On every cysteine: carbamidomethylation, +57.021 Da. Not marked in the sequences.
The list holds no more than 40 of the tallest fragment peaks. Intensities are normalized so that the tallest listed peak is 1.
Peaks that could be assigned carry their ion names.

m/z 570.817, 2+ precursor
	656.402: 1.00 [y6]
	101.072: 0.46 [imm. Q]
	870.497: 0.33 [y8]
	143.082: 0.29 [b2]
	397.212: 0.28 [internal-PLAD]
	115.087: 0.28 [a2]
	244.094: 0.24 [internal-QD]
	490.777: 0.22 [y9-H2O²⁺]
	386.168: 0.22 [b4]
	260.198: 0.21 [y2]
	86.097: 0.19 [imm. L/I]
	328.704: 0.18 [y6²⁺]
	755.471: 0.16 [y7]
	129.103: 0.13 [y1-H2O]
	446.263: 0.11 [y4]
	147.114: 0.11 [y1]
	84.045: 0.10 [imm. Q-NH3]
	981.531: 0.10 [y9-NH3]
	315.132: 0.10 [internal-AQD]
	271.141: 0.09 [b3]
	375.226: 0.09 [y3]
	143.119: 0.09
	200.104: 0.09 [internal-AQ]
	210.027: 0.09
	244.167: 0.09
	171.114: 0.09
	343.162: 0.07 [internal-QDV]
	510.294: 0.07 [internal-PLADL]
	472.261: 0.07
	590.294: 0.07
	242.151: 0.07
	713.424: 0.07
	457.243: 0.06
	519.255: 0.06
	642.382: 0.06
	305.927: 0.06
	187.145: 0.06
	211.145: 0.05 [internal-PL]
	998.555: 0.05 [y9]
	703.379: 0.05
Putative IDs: {"AAQDVPLADLK": "very strong, 99%"}
Formula: C50H85N13O17 | Intensity explained: 84% | Bonds covered: 8 of 10 | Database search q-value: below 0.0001 | Measured neutral mass: 1139.619 Da | Order not shown by the fragments: P6-L7

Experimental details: Cleaved with trypsin. Recorded on Q Exactive.